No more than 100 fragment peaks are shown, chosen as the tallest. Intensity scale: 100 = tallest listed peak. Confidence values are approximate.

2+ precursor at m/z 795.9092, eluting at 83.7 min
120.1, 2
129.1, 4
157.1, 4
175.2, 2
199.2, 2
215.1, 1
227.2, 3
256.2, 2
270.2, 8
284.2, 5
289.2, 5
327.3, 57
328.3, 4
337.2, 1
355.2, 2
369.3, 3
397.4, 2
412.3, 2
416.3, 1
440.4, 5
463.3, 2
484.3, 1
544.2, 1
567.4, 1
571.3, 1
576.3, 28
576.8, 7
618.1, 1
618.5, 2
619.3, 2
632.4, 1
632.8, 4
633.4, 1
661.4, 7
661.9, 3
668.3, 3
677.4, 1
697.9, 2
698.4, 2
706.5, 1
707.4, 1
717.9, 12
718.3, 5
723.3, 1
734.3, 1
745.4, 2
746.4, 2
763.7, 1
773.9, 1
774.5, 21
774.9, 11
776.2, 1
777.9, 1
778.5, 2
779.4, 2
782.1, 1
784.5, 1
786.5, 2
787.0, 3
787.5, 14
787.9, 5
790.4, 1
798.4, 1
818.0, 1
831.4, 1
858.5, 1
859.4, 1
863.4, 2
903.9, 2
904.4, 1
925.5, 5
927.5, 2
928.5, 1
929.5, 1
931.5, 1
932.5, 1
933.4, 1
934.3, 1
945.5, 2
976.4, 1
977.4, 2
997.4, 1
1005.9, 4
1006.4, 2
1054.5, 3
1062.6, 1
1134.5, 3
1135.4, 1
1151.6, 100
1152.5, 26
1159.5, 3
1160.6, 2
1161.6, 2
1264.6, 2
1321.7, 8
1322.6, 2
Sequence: (carb)-LIGIPEKESYENR (prob. 0.90)
Chemical formula: C69H111N19O24 | Monoisotopic mass: 1589.8049 Da | Intensity explained: 61% | Protein: LINE-1 type transposase domain-containing protein 1 (L1TD1, Q5T7N2) | Position in protein: 704-716 | Taxon: Homo sapiens | Order taken from the database: K7-E8, S9-E11
Assignments: 129.1 a1, 175.2 y1, 270.2 b2, 289.2 y2, 327.3 b3, 440.4 b4, 576.3 y9++, 632.8 y10++, 661.4 y11++, 668.3 y5, 717.9 y12++, 787.0 precursor-H2O++, 925.5 y7, 1054.5 y8, 1134.5 y9-NH3, 1135.4 y9-NH3 isotope, 1151.6 y9, 1152.5 y9 isotope, 1321.7 y11, 1322.6 y11 isotope

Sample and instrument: The analysed material came from Homo sapiens. Digestion enzyme: trypsin. Fragmentation was carried out by HCD, with Orbitrap Fusion Lumos as the instrument. Fragment m/z values are accurate only to about 0.5.